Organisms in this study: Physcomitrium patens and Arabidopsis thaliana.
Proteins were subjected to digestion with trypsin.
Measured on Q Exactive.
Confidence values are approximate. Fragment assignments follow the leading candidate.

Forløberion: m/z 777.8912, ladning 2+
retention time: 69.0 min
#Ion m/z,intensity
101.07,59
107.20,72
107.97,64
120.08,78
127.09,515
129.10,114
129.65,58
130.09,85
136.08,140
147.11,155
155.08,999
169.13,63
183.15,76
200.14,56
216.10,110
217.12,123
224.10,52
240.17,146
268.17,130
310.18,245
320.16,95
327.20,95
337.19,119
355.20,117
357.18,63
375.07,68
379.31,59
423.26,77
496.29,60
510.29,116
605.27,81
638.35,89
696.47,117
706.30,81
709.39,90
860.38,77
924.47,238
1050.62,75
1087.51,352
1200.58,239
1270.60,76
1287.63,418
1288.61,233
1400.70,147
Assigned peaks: y1 +K 147.11, y2 +Y 310.18, y3 +I 423.26, y4 +S 510.29, y5 +Q 638.35, y6 +A 709.39, y8 +SQ 924.47, y9 +M[Dioxidation] 1087.51, y10 +L 1200.58, y11 +S 1287.63, y12 +L 1400.70, b2 +GP 155.08, b3 +L 268.17, b4 +S 355.20, y1-H2O 129.10, y1-NH3 130.09, y11-NH3 1270.60, b4-H2O 337.19, a2 127.09, a3 240.17, a4 327.20, SQ internal 216.10, immonium Q 101.07, immonium Y 136.08
Potential peptides:
1) GPLSLM[Dioxidation]SQAQSIYK (prob. 90%)
Mods: dioxidation on M6
Calculated mass: 1553.7759 Da
Observed mass: 1553.768 Da
Order taken from the database: G1-P2, S7-Q8